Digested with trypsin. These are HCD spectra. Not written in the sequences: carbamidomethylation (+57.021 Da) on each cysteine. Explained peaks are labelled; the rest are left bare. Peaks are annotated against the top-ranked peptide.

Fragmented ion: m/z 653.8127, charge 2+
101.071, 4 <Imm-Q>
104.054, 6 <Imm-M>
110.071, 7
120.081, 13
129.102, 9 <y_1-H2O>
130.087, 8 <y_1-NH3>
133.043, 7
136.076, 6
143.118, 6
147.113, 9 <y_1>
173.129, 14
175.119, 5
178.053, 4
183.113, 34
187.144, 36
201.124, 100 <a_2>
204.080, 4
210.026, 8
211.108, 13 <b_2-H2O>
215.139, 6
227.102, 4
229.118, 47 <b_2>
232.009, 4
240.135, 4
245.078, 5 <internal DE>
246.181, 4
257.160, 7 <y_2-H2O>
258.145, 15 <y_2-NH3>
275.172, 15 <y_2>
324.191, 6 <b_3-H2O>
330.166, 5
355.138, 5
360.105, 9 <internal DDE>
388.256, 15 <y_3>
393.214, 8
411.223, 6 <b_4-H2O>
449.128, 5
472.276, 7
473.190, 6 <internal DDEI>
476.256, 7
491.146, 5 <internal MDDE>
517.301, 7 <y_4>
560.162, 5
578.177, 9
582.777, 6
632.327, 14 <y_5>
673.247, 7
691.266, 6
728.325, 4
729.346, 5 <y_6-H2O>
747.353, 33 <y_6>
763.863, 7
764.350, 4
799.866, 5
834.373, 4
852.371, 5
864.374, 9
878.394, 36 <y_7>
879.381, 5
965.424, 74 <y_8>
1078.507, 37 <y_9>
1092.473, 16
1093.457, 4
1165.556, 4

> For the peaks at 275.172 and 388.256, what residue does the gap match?
They sit 113.084 apart, and that matches leucine or isoleucine (L/I) (residue mass 113.084).

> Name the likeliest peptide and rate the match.
1) EVLSMDDEIQK | 0.99

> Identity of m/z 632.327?
The peak at m/z 632.327 is y_5: the last 5 residues (DEIQK), charge 1+.

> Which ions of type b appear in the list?
b2.